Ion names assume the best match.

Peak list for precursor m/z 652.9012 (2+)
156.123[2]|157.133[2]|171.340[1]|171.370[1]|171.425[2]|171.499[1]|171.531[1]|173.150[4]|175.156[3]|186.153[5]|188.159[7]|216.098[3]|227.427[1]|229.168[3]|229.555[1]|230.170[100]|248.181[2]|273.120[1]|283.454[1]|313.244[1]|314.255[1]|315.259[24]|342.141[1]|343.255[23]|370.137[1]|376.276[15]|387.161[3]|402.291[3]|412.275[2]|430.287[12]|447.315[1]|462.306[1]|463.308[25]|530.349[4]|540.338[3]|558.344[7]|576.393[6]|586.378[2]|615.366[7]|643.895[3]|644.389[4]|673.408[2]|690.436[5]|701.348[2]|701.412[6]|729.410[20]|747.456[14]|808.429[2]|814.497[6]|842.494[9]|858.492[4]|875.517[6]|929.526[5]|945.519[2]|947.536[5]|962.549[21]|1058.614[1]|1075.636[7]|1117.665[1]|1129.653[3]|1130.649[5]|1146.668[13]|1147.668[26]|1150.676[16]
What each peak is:
- 376.28: y1
- 463.31: y2
- 576.39: y3
- 690.44: y4
- 747.46: y5
- 875.52: y6
- 962.55: y7
- 343.26: b1
- 430.29: b2
- 558.34: b3
- 615.37: b4
- 729.41: b5
- 842.49: b6
- 929.53: b7
- 673.41: y4-NH3
- 858.49: y6-NH3
- 945.52: y7-NH3
- 412.28: b2-H2O
- 540.34: b3-H2O
- 315.26: a1
- 402.29: a2
- 530.35: a3
- 701.41: a5
- 814.50: a6
- 643.90: p-H2O(2+)
- 644.39: p-NH3(2+)
- 216.10: internal SQ
- 273.12: internal SQG
- 387.16: internal SQGN
- 230.17: whole tag
Proposed peptide: (tmt)-ISQGNISK(tmt)
Chance of being right: 0.99
Alternative assignments: none
Formula: C51[13C]8H103N13[15N]2O17
Precursor error: +1.0 ppm
Intensity explained: 72%
Taxon: Homo sapiens

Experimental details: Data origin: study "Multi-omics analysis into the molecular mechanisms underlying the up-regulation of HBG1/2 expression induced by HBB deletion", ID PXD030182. Organism: Homo sapiens. FASP trypsin digestion, 6-plex TMT labelling, HPLC peptide fractionation, TiO2 phosphopeptide enrichment; nano-LC (EASY-nLC 1000) C18 gradient with formic acid/acetonitrile, Orbitrap Exploris 480, DDA top-15 HCD. Peptides were produced with trypsin as the protease. Tandem mass spectra were obtained by HCD.